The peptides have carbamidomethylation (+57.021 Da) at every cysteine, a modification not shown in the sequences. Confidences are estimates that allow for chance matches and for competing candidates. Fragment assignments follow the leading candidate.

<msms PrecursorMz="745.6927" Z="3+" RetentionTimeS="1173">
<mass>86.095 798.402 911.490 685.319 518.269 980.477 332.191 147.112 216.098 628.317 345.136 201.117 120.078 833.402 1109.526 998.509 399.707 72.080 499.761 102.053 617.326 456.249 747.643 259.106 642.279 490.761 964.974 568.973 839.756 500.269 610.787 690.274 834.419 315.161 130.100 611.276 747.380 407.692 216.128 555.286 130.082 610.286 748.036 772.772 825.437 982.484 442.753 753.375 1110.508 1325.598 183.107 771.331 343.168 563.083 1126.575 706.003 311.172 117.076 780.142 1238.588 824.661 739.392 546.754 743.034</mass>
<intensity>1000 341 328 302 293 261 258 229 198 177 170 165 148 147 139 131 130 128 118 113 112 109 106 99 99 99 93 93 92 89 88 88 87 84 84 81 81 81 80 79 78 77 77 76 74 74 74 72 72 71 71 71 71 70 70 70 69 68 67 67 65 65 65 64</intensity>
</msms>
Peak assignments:
147.11	y1
332.19	y3
518.27	y4
617.33	y5
833.40	y7
980.48	y8
1109.53	y9
685.32	b6
343.17	b6(2+)
798.40	b7
399.71	b7(2+)
911.49	b8
456.25	b8(2+)
998.51	b9
499.76	b9(2+)
1126.58	b10
628.32	b11(2+)
315.16	y3-NH3
546.75	y9-NH3(2+)
610.29	y10-H2O(2+)
610.79	y10-NH3(2+)
490.76	b9-H2O(2+)
555.29	b10-NH3(2+)
1238.59	b11-NH3
216.10	SQ internal
345.14	SQE internal
72.08	imm V
86.10	imm L/I
102.05	imm E
120.08	imm F
Best candidate: RQEEAALISQEFSEVWGQK
Assignment confidence: very high
PTMs: none
Intensity explained: 67%
Bonds covered: 11 of 18
Measured neutral mass: 2234.056 Da
Stretches of unproven order: R1-A6, S13-E14, G17-Q18

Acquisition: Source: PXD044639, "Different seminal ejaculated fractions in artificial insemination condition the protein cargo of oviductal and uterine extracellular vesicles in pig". The sample originates from Sus scrofa domesticus. enzyme=trypsin. MS2 fragmentation method: CID.